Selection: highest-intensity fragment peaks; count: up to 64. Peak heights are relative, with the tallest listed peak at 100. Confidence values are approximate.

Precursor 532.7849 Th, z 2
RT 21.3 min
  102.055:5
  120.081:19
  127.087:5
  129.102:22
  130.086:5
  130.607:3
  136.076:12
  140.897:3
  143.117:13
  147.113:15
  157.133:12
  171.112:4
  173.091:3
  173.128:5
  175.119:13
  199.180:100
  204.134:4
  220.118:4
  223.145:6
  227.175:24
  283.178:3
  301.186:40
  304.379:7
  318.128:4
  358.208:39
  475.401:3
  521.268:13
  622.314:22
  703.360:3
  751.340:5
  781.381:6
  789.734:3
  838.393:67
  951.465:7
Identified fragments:
y1+	147.11
y2+	204.13
y3+	301.19
y4+	358.21
y5+	521.27
y6+	622.31
y8+	838.39
b2+	227.18
y1-H2O+	129.10
y1-NH3+	130.09
y3-H2O+	283.18
a2+	199.18
int SET	318.13
imm E	102.06
imm Y	136.08
Leading candidate: LLSETYGPGK
Confidence: firm, 99%
Calculated monoisotopic mass: 1063.5550 Da
Error: +0.3 ppm
Explained intensity: 75%
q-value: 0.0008
Measured neutral mass: 1063.555 Da
Residues whose order the peaks leave open: S3-E4

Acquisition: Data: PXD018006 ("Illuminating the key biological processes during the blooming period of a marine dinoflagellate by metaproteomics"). The specimen is from Prorocentrum donghaiense. The sample: material: cells (field phytoplankton); setting: coastal sea, dinoflagellate bloom area; extract: tryptic peptides, high-pH reversed-phase fraction. Peptides were generated by digestion with trypsin. Acquired on Q Exactive HF with HCD.